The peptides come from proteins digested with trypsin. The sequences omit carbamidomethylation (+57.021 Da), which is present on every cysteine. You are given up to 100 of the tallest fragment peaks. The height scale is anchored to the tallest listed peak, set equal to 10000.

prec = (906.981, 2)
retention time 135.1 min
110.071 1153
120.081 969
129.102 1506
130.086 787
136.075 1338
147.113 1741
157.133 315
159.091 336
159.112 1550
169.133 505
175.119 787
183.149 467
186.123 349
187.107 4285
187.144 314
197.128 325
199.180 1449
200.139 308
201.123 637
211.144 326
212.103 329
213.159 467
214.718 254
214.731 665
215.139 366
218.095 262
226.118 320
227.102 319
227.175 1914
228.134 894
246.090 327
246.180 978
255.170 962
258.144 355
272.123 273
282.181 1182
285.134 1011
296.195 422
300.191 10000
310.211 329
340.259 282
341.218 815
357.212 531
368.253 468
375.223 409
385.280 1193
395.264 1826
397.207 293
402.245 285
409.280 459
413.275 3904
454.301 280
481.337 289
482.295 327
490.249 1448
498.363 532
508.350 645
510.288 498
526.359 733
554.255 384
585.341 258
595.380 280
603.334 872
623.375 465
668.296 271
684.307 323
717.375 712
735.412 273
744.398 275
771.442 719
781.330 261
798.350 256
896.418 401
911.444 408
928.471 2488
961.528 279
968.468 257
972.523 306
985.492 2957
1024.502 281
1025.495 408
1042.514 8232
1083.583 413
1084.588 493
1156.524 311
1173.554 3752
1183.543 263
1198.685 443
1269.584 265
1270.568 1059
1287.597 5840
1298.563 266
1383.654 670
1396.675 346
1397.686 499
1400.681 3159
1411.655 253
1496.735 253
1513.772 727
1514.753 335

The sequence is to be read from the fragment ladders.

Since the precursor at m/z 906.981 has charge 2+, its neutral mass is 1811.947 Da.

y series read C-terminus first; origin at water plus a proton (19.018):
y1 147.113: +128.095 = K
y2 246.180: +99.067 = V
y3 375.223: +129.043 = E
y4 490.249: +115.026 = D
y5 603.334: +113.085 = L/I
y6 717.375: +114.041 = N
y8 928.471: +211.096 = perhaps N + P (order unknown)
y9 985.492: +57.021 = G
y10 1042.514: +57.022 = G
y11 1173.554: +131.040 = M
y12 1287.597: +114.043 = N
y13 1400.681: +113.084 = L/I
y14 1513.772: +113.091 = L/I
Intact peptide (MH+) less the final y ion: 299.18 = perhaps L/I + W (order unknown)

With a proton (1.007) as the starting point, the b ladder from the N-terminus reads:
b2 187.107: +186.100 = perhaps S + V (order unknown)
b3 300.191: +113.084 = L/I
b4 413.275: +113.084 = L/I
b5 526.359: +113.084 = L/I
b7 771.442: +245.083 = perhaps M + N (order unknown)

Partial sequence: [186.100 Da]LLLNMGG[211.096 Da]NLDEVK. L is written for L/I.

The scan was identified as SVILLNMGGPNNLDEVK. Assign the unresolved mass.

186.100 = SV (calculated 186.100)
211.096 = PN (calculated 211.096)
Peptide mass: 1811.945 Da (calculated).

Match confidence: very high
Peak labels:
- b3, 300.191
- y10, 1042.514
- y12, 1287.597
- b2, 187.107
- b4, 413.275
- y11, 1173.554
- y13, 1400.681
- y9, 985.492
- y8, 928.471
- internal IL, 227.175
- b4-H2O, 395.264
- y1, 147.113
- a2, 159.112
- y1-H2O, 129.102
- internal IL-CO, 199.180
- y4, 490.249
- a4, 385.280
- b3-H2O, 282.181
- y12-NH3, 1270.568
- y2, 246.180
- internal LN, 228.134
- y5, 603.334
- internal LLN, 341.218
- y1-NH3, 130.086
- b5, 526.359
- y14, 1513.772
- b7, 771.442
- y6, 717.375
- y13-NH3, 1383.654
- b5-H2O, 508.350
- a5, 498.363
- y3-H2O, 357.212
- internal VI, 213.159
- b6-NH3, 623.375
- y3, 375.223
- y8-NH3, 911.444
- y10-NH3, 1025.495
- internal PNNLD, 554.255
- internal PN, 212.103
- internal NM, 246.090
- y11-NH3, 1156.524
- internal LN-CO, 200.139
- internal ILL, 340.259
- y10-H2O, 1024.502
- internal ILLN, 454.301
- y12-H2O, 1269.584
- internal NM-CO, 218.095
- y9-NH3, 968.468
- y14-NH3, 1496.735